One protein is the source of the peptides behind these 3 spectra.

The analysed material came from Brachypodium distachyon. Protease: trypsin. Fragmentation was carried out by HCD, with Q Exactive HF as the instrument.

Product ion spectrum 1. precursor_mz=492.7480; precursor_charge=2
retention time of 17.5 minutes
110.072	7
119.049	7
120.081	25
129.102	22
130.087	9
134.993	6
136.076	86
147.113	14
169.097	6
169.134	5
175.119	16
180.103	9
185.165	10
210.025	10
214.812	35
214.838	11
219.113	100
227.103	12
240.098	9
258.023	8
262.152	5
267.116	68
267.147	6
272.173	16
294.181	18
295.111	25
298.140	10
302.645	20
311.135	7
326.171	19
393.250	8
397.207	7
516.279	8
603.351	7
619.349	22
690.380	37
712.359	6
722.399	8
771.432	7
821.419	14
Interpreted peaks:
y1 +K: 147.113
y2 +F: 294.181
y3 +V: 393.250
y5 +PE: 619.349
y6 +A: 690.380
y7 +M: 821.419
b2 +YM: 295.111
y1-H2O: 129.102
y1-NH3: 130.087
a2: 267.116
internal-AP: 169.097
internal-PE: 227.103
internal-APE: 298.140
internal-PEV: 326.171
internal-APEV: 397.207
immonium F: 120.081
immonium Y: 136.076
Best candidate: YMAPEVFK, confident

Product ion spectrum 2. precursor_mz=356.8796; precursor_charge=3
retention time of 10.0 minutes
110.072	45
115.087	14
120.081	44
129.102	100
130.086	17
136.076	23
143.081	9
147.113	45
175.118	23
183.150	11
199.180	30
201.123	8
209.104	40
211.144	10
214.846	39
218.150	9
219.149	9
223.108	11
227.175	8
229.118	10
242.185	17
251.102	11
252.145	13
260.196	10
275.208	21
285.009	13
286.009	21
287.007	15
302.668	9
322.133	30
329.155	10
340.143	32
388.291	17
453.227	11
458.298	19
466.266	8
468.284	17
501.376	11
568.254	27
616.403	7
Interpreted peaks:
y1 +K: 147.113
y2 +K: 275.208
y3 +L: 388.291
y4 +L: 501.376
y5 +D: 616.403
b2 +HA: 209.104
b3 +M: 340.143
b4 +I: 453.227
b5 +D: 568.254
y1-H2O: 129.102
y1-NH3: 130.086
b3-H2O: 322.133
immonium H: 110.072
Best candidate: HAMIDLLKK, confident

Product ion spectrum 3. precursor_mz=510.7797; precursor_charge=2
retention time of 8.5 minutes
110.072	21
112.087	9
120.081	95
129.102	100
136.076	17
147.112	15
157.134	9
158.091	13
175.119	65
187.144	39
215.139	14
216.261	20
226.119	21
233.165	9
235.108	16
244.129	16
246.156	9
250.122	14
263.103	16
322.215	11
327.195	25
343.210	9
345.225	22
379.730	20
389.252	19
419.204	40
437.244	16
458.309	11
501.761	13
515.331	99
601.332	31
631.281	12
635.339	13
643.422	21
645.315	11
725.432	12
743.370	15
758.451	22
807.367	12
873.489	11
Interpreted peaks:
y1 +R: 175.119
y2 +A: 246.156
y3 +V: 345.225
y4 +L: 458.309
y5 +G: 515.331
y6 +K: 643.422
y6++: 322.215
y7 +D: 758.451
y7++: 379.730
y8++ +D: 437.244
b2 +FD: 263.103
y1-NH3: 158.091
a2: 235.108
internal-DK: 244.129
immonium R-NH3: 112.087
immonium F: 120.081
Best candidate: FDDKGLVAR, confident

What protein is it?
non-specific serine/threonine protein kinase (LOC100830800, I1GS06).

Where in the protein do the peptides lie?
FDDKGLVAR (32-40), HAMIDLLKK (120-128), YMAPEVFK (335-342).

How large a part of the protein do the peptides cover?
That is 26 of 442 residues, so 6%.